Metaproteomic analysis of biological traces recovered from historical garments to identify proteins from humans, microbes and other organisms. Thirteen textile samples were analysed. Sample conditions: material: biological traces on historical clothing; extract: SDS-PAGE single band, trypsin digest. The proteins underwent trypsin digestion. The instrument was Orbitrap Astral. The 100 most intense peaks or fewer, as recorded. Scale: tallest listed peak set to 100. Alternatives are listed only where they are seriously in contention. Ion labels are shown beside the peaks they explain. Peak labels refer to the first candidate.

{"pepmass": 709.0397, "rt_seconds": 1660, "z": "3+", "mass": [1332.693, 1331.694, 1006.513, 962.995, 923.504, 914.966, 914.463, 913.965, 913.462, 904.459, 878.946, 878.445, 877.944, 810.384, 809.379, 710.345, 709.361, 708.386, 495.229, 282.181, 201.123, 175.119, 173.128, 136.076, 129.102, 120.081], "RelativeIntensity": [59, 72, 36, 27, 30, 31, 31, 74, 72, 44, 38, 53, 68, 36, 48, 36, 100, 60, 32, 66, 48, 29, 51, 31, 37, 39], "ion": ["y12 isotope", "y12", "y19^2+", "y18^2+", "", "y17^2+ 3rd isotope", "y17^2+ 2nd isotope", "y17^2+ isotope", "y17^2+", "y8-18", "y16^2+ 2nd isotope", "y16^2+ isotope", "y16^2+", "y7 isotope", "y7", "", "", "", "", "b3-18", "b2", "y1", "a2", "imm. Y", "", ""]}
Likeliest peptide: LSVASQAHPLQALAEDYVGR, probability 0.90
Modified residues: none
Formula: C93H149N27O30
Intensity explained: 73%
Residues the ladder does not order: S5-H8, P9-L13, A14-G19